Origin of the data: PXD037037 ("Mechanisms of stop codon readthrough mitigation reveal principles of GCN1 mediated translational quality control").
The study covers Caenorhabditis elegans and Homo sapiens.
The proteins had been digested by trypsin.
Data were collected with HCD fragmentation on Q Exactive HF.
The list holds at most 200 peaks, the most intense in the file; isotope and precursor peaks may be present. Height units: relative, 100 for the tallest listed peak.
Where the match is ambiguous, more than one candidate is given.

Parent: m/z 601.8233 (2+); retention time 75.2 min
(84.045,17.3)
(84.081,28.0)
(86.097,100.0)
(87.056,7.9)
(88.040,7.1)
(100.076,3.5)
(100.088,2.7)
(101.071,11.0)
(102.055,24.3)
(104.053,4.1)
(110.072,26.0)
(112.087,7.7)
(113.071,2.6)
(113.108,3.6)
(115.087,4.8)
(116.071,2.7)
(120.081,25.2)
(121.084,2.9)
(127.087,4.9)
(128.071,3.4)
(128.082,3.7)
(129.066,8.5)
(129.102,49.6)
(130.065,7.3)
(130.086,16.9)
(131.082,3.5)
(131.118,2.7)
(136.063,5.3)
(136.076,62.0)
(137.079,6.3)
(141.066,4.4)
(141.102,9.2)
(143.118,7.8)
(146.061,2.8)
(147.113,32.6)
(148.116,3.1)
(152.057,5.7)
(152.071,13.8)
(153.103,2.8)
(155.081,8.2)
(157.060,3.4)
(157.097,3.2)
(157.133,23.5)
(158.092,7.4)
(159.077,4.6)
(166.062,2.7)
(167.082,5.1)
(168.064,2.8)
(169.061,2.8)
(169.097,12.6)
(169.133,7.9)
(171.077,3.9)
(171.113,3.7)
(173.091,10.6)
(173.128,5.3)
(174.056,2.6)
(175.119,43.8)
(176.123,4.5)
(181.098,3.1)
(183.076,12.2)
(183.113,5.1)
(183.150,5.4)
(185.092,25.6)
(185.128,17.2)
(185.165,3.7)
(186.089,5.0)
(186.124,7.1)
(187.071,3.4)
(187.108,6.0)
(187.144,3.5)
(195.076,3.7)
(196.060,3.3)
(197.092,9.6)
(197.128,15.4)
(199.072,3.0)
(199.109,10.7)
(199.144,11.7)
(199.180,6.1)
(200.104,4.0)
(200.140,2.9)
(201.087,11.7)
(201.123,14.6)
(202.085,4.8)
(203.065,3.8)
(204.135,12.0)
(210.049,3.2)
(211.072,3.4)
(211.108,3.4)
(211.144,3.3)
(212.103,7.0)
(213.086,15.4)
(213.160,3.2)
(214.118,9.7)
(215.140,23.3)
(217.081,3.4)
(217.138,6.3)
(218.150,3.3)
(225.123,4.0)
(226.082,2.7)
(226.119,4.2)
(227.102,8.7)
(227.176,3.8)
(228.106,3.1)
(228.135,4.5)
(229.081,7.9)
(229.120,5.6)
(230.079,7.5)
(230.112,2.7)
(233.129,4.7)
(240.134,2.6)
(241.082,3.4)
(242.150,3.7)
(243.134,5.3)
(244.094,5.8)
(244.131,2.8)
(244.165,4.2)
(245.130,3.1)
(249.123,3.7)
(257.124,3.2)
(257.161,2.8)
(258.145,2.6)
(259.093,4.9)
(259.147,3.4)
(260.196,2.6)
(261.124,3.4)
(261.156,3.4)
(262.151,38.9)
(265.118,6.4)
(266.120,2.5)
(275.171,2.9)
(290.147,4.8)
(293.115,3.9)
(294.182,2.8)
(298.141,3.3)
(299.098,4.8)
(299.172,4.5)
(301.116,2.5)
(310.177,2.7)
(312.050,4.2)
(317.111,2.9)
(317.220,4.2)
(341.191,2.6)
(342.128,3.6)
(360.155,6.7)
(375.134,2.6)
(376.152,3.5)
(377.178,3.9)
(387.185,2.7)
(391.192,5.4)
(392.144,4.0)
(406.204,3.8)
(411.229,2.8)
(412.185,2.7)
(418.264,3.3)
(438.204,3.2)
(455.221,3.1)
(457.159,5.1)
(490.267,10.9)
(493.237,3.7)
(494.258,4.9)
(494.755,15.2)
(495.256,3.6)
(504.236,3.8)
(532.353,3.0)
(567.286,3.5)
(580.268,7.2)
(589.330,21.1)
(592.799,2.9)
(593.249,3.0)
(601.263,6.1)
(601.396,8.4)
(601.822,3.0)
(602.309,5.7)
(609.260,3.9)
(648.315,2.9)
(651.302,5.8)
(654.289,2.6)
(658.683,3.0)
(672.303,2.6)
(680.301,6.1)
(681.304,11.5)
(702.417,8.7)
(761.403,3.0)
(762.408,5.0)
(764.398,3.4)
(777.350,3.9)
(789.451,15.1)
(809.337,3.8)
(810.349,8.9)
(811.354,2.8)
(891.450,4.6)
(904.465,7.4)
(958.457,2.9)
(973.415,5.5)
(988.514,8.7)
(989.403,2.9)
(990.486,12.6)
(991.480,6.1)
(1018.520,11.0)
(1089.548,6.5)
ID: LANDSIVLDSR
Assignment confidence: very strong
Theoretical neutral mass: 1201.6303 Da
Mass error: +1.5 ppm
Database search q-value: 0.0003
From protein: SOSS complex subunit A homolog (ints-3, W6RQY9)
Location: 29-39
Taxon: Caenorhabditis elegans
Peaks accounted for: y1 +R 175.119, y2 +S 262.151, y3 +D 377.178, y4 +L 490.267, y5 +V 589.330, y6 +I 702.417, y7 +S 789.451, y8 +D 904.465, y9 +N 1018.520, y10 +A 1089.548, b2 +LA 185.128, b3 +N 299.172, y1-17 158.092, y3-17 360.155, a2 157.133, precursor^2 601.822, internal-NDS-18 299.098, internal-AND 301.116, internal-NDS 317.111, immonium L/I 86.097, immonium N 87.056, immonium D 88.040, immonium R-17 112.087, y1 M+1 176.123